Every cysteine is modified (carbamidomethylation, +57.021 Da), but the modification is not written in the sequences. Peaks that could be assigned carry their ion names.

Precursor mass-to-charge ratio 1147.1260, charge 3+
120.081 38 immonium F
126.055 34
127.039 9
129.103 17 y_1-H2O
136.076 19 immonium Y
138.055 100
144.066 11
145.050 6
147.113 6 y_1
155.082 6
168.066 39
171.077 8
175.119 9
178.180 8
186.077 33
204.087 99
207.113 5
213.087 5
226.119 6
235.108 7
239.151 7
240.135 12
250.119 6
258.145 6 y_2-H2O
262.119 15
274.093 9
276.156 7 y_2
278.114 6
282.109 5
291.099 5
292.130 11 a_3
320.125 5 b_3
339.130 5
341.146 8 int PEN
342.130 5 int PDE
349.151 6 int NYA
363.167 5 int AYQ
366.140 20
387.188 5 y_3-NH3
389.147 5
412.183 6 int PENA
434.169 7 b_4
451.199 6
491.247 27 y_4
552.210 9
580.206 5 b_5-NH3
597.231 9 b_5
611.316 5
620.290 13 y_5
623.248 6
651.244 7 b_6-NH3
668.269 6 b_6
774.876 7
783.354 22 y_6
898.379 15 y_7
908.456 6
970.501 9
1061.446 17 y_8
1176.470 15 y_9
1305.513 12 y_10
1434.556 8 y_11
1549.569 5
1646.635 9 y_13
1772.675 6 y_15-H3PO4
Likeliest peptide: GDFNYAYQKPENAAGS[+79.9663]PDEEDYDYESQEK 95%
Elemental formula: C145H200N35O61P
Monoisotopic mass: 3438.3362 Da
Explained intensity: 38%
Protein match: Microtubule-associated protein 1B (Map1b, P14873)
Taxon: Mus musculus
Observed mass: 3438.356 Da
Order taken from the database: G1-F3, Y7-S16, P17-D18, S26-Q27

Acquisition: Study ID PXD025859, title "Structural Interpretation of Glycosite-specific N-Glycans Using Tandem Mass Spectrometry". Sample conditions: organism: Mus musculus; material: brain; treatment: untreated; extract: MAX glycopeptide enrichment. Enzyme: trypsin. Fragmentation was carried out by HCD, with Orbitrap Fusion Lumos as the instrument.